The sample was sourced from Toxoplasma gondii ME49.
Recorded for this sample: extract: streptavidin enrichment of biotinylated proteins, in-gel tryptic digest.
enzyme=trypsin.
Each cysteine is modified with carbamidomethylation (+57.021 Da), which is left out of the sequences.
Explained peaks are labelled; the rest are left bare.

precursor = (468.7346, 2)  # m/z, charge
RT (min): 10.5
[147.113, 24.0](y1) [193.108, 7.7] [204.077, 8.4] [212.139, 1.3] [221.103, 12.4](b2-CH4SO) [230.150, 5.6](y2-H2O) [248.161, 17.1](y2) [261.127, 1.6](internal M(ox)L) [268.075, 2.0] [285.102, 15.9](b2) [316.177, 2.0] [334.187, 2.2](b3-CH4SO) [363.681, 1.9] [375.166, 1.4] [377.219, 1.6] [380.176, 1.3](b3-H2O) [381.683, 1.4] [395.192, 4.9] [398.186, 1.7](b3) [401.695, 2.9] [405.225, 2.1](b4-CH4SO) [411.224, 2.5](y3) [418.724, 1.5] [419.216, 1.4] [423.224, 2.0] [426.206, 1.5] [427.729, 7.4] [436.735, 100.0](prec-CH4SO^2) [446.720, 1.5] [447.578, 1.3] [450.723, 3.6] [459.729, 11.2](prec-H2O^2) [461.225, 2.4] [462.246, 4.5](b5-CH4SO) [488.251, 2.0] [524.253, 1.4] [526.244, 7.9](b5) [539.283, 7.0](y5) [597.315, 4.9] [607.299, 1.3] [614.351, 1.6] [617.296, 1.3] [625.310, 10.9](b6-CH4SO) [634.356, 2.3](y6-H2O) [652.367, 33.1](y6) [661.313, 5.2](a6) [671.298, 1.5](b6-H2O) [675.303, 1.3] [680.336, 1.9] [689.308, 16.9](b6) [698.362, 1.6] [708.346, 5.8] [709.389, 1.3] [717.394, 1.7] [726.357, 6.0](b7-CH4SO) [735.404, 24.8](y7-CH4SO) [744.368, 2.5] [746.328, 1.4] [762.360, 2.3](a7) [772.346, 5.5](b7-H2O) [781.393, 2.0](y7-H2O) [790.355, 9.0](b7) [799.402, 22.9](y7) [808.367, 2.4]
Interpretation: HM(ox)LAGYTK
Confidence: firm
Could also be: n/a
Elemental formula: C41H65N11O12S | Matched intensity: 80% | Cleavages seen: 6 of 7 | Source protein: Acetyl-CoA carboxylase ACC1 (ACC1, S8FE00) | Location: 2232-2239 | Taxon: Toxoplasma gondii | Measured neutral mass: 935.455 Da